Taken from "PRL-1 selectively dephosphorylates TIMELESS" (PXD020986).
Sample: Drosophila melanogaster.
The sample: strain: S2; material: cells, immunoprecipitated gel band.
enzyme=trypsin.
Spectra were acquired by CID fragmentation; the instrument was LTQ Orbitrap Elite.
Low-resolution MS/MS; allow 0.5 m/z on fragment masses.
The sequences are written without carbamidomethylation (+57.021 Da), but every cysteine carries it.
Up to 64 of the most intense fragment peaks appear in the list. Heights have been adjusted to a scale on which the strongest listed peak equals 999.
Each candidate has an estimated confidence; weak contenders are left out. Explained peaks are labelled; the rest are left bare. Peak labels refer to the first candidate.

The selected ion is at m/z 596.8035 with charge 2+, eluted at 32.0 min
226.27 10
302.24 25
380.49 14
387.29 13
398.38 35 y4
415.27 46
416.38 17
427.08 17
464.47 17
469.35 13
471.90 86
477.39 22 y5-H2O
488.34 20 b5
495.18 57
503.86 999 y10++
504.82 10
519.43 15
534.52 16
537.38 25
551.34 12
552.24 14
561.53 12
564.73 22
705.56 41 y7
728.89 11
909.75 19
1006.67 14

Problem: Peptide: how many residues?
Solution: Its length is 12 residues.

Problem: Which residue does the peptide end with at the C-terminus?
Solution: Lysine, i.e. K.

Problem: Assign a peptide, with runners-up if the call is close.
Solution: GEPGM[+15.9949]LPPPGPK, probability 0.99

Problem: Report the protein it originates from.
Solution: Collagen alpha-1(IV) chain (Col4a1, P08120), residues 1456 to 1467; the same sequence is also encoded elsewhere (other genes: 1).

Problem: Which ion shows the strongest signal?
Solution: Peak m/z 503.86 -> y10++: the last 10 residues (PGMLPPPGPK), charge 2+.

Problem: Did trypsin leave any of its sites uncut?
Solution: Missed cleavages: none.

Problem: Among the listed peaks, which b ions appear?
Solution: b5.